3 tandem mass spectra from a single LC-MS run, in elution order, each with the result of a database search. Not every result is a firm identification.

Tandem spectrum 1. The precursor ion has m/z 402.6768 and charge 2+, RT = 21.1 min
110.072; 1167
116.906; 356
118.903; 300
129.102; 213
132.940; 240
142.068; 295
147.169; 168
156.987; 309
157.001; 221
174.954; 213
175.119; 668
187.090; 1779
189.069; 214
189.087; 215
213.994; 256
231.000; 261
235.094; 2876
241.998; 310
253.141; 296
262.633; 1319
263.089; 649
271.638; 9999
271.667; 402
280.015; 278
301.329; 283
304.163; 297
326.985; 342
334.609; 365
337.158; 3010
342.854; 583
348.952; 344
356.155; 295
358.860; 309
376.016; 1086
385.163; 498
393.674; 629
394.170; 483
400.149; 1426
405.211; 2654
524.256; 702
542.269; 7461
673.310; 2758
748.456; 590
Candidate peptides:
#1 MMHTER - 99%
Mass error: -3.5 ppm | Cleavages seen: 5 of 5 | Protein match: Receptor-type tyrosine-protein phosphatase alpha (PTPRA, P18433) | Residues: 461-466 | Observed mass: 803.339 Da | Stretches of unproven order: none
Marked peaks: [(175.119, "y1"), (304.163, "y2"), (405.211, "y3"), (542.269, "y4"), (271.638, "y4++"), (673.310, "y5"), (337.158, "y5++"), (263.089, "b2"), (400.149, "b3"), (524.256, "y4-H2O"), (262.633, "y4-H2O++"), (235.094, "a2"), (393.674, "parent-H2O++"), (394.170, "parent-NH3++"), (110.072, "immonium H")]

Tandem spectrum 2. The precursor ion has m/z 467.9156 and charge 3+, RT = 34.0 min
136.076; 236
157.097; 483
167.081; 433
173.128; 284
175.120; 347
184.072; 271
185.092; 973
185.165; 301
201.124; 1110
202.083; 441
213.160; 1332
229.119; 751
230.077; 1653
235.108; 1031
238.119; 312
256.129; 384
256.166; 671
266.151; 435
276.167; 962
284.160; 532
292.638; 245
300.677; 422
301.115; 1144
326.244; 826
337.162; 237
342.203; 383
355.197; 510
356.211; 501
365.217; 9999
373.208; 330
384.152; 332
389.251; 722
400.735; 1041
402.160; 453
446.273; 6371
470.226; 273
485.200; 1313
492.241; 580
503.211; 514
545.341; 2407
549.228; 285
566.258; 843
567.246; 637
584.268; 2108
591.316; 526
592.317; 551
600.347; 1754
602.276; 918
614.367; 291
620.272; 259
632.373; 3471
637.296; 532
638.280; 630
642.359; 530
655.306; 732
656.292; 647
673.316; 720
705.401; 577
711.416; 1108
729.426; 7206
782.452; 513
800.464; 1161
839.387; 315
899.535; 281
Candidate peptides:
#1 N(deam)NATTVAPSVGITR - 65%
#2 NN(deam)ATTVAPSVGITR - 35%
The fragments leave the site open.
Protein match: Receptor-type tyrosine-protein phosphatase alpha (PTPRA, P18433) | Residues: 20-33 | Observed mass: 1400.725 Da
Marked peaks for the leading candidate: [(175.120, "y1"), (276.167, "y2"), (389.251, "y3"), (446.273, "y4"), (545.341, "y5"), (632.373, "y6"), (729.426, "y7"), (365.217, "y7++"), (800.464, "y8"), (400.735, "y8++"), (899.535, "y9"), (230.077, "b2"), (301.115, "b3"), (402.160, "b4"), (503.211, "b5"), (602.276, "b6"), (673.316, "b7"), (614.367, "y6-H2O"), (711.416, "y7-H2O"), (356.211, "y7-H2O++"), (782.452, "y8-H2O"), (384.152, "b4-H2O"), (485.200, "b5-H2O"), (584.268, "b6-H2O"), (655.306, "b7-H2O"), (656.292, "b7-NH3"), (839.387, "b9-H2O"), (202.083, "a2"), (157.097, "int VG"), (167.081, "int PS-H2O"), (173.128, "int TV-CO"), (185.092, "int PS"), (201.124, "int TV"), (238.119, "int APS-H2O"), (256.129, "int APS"), (266.151, "int PSV-H2O"), (284.160, "int PSV"), (355.197, "int VAPS"), (373.208, "int ATTV")]

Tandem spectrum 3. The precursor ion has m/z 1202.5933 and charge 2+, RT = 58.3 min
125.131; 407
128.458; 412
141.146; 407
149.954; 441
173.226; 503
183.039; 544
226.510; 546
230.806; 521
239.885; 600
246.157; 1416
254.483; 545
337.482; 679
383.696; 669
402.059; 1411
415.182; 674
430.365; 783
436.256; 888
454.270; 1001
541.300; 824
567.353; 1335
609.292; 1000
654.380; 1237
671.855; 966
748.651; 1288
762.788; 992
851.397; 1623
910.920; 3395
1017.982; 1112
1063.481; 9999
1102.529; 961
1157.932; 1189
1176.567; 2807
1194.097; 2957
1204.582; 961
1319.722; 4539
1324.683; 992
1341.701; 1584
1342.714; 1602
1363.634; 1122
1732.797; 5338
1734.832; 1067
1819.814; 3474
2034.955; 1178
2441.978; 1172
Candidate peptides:
#1 SIGITISPN(deam)GTWLPDNQFTDAR - 90%
Mass error: +0.6 ppm | Cleavages seen: 8 of 21 | Protein match: Receptor-type tyrosine-protein phosphatase alpha (PTPRA, P18433) | Residues: 96-117 | Observed mass: 2403.172 Da | Stretches of unproven order: S1-I2, G3-I6, P8-W12, P14-D15, N16-Q17, F18-D20, A21-R22
Marked peaks: [(246.157, "y2"), (609.292, "y5"), (851.397, "y7"), (1063.481, "y9"), (1176.567, "y10"), (1732.797, "y15"), (1819.814, "y16"), (1102.529, "y20++"), (1341.701, "b13"), (454.270, "b5-H2O"), (567.353, "b6-H2O"), (654.380, "b7-H2O"), (1324.683, "b13-NH3"), (1194.097, "parent-NH3++"), (1342.714, "b13 iso1")]

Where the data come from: Sample origin: Homo sapiens. Fragmentation = HCD.